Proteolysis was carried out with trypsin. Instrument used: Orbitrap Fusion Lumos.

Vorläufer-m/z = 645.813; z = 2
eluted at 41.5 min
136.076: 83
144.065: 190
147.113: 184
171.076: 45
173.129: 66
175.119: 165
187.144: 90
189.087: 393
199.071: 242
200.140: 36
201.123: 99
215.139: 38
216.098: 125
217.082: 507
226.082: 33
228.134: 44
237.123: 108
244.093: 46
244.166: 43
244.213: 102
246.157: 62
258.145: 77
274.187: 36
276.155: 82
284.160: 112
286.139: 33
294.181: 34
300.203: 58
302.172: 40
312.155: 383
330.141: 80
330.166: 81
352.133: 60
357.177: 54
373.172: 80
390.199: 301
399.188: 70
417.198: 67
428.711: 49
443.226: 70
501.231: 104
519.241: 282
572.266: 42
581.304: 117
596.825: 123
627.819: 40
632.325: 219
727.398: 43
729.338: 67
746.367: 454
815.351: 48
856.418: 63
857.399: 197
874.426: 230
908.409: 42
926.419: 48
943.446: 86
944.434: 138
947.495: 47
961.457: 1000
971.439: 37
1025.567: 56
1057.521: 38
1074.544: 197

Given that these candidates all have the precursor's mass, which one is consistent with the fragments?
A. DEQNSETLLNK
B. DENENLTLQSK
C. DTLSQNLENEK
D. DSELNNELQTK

Which one? C, DTLSQNLENEK.

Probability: 0.99
Ion assignments:
m/z 961.457: y8
m/z 217.082: b2
m/z 746.367: y6
m/z 189.087: a2
m/z 312.155: b3-H2O
m/z 390.199: y3
m/z 519.241: y4
m/z 199.071: b2-H2O
m/z 874.426: y7
m/z 632.325: y5
m/z 1074.544: y9
m/z 857.399: y7-NH3
m/z 147.113: y1
m/z 944.434: y8-NH3
m/z 216.098: int SQ
m/z 501.231: y4-H2O
m/z 201.123: int LS
m/z 187.144: int TL-CO
m/z 943.446: y8-H2O
m/z 276.155: y2
m/z 330.166: b3
m/z 330.141: int SQN
m/z 373.172: y3-NH3
m/z 258.145: y2-H2O
m/z 399.188: b4-H2O
m/z 443.226: int LSQN
m/z 729.338: y6-NH3
m/z 417.198: b4
m/z 173.129: int LS-CO
m/z 856.418: y7-H2O
m/z 357.177: int NLE
m/z 428.711: y7-H2O++
m/z 244.093: int EN
m/z 228.134: int NL
m/z 302.172: a3
m/z 215.139: int TL
m/z 1057.521: y9-NH3
m/z 200.140: int NL-CO
m/z 226.082: int EN-H2O